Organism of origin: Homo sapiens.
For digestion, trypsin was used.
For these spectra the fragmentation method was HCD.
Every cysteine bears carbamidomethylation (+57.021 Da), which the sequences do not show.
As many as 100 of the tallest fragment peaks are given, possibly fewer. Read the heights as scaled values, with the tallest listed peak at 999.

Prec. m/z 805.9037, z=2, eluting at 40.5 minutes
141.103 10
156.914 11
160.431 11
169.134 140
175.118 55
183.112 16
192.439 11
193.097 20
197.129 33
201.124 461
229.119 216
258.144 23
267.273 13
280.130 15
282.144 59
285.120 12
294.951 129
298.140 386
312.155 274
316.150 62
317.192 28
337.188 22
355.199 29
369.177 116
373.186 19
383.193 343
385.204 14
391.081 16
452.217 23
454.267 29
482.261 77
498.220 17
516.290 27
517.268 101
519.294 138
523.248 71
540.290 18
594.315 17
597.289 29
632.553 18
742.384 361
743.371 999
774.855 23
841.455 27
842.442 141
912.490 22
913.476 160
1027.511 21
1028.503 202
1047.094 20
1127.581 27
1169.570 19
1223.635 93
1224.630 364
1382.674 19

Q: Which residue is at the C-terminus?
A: R, that is, arginine.

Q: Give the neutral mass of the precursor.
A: First m/z − 1.00728, then × 2: 1609.793 Da.

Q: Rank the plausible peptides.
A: DISAPVDAVPEAQ[Deamidated]AAR
How sure: 0.99

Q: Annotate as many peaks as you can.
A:
ion	m/z
y1	175.118
y3	317.192
y5	517.268
y7	743.371
y8	842.442
y9	913.476
y10	1028.503
y11	1127.581
y12	1224.630
y14	1382.674
b2	229.119
b3	316.150
b3-H2O	298.140
b4-H2O	369.177
a2	201.124
int. PV-CO	169.134
int. PV	197.129
int. PVD	312.155
int. SAPV	355.199
int. APVD	383.193
int. PVDAV	482.261
int. PEAQ[Deamidated]A	498.220

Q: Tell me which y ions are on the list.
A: y1, y3, y5, y7, y8, y9, y10, y11, y12 and y14.

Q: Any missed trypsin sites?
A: No missed sites.

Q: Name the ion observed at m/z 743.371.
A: Peak m/z 743.371 -> y7: the last 7 residues (PEAQAAR), charge 1+.